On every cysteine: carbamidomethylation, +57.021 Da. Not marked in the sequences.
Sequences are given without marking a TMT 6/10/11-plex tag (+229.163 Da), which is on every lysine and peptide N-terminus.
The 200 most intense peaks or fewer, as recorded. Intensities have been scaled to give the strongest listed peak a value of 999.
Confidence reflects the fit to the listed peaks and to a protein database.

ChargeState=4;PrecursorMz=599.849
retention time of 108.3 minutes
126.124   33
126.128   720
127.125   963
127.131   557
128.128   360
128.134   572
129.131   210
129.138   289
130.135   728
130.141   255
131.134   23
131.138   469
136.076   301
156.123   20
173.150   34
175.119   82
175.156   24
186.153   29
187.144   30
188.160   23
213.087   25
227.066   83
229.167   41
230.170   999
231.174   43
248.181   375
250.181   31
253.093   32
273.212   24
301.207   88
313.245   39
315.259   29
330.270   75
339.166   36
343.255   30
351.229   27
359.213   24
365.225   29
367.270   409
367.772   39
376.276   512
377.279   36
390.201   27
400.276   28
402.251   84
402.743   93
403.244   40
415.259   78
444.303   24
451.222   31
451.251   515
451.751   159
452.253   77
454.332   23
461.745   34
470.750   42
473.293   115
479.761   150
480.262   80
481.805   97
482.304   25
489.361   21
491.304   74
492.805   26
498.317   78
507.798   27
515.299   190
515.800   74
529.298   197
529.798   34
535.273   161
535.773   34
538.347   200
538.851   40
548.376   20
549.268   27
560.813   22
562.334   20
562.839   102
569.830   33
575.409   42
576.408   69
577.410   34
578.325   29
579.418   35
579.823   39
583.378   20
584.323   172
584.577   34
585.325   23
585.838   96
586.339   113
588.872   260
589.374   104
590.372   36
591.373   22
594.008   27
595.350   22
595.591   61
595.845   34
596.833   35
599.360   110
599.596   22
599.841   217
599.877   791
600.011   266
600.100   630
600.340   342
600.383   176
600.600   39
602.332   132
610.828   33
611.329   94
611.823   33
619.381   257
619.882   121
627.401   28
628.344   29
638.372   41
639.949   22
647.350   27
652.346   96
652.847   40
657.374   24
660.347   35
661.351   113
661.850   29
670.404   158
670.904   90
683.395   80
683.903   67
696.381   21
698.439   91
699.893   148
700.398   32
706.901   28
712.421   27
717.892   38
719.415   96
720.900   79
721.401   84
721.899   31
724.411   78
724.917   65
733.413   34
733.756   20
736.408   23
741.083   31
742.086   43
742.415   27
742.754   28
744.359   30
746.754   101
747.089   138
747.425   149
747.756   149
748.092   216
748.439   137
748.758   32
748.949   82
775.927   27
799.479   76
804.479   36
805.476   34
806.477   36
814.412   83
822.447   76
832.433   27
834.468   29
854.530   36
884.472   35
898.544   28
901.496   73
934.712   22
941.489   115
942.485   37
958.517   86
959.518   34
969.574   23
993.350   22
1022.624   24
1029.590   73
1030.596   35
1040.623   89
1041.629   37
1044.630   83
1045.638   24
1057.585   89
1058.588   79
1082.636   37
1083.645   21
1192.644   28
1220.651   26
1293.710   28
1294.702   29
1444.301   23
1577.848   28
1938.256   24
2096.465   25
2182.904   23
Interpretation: LRTEGDGVYTLNDKK
Reliability: secure, 99%
Elemental formula: C97[13C]12H181N24[15N]3O32; Calculated mass: 2395.3680 Da; Share of listed intensity explained: 53%; Backbone bonds with an ion: 11 of 14; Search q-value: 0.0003; Observed mass: 2395.367 Da; Order not shown by the fragments: T3-E4, G5-D6, N12-D13
Ion assignments:
* 126.12 = reporter
* 126.13 = reporter
* 127.13 = reporter
* 127.13 = reporter
* 128.13 = reporter
* 128.13 = reporter
* 129.13 = reporter
* 129.14 = reporter
* 130.14 = reporter
* 130.14 = reporter
* 131.13 = reporter
* 131.14 = reporter
* 136.08 = imm. Y
* 230.17 = whole tag
* 231.17 = whole tag 13C
* 250.18 = b2++
* 315.26 = a1
* 343.26 = b1
* 365.23 = b4++
* 367.27 = y2++
* 367.77 = y2++ 13C
* 376.28 = y1
* 377.28 = y1 13C
* 451.25 = b6++
* 451.75 = b6++ 13C
* 452.25 = b6++ 13C2
* 473.29 = y4-NH3++
* 479.76 = b7++
* 480.26 = b7++ 13C
* 481.81 = y4++
* 482.30 = y4++ 13C
* 529.30 = b8++
* 529.80 = b8++ 13C
* 538.35 = y5++
* 538.85 = y5++ 13C
* 583.38 = b3-NH3
* 588.87 = y6++
* 589.37 = y6++ 13C
* 595.35 = precursor-H2O++++
* 595.59 = precursor-NH3++++
* 595.85 = precursor-NH3++++ 13C
* 610.83 = b9++
* 652.35 = b10-H2O++
* 652.85 = b10-H2O++ 13C
* 661.35 = b10++
* 661.85 = b10++ 13C
* 670.40 = y7++
* 670.90 = y7++ 13C
* 712.42 = b4-NH3
* 717.89 = b11++
* 832.43 = b13++
* 834.47 = y11++
* 884.47 = b6-NH3
* 901.50 = b6
* 941.49 = b7-NH3
* 942.49 = b7-NH3 13C
* 958.52 = b7
* 959.52 = b7 13C
* 1029.59 = a8
* 1030.60 = a8 13C
* 1057.59 = b8
* 1058.59 = b8 13C
* 1220.65 = b9

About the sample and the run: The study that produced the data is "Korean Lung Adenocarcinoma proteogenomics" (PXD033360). Biological source: Homo sapiens. Conditions of this sample: material: lung tissue; clinical group: never-smoker lung adenocarcinoma without EGFR or ALK alteration; extract: tryptic peptides, high-pH reversed-phase fraction, global proteome; fraction: 5. Proteolysis: trypsin. Fragmentation by HCD; spectra measured on Q Exactive.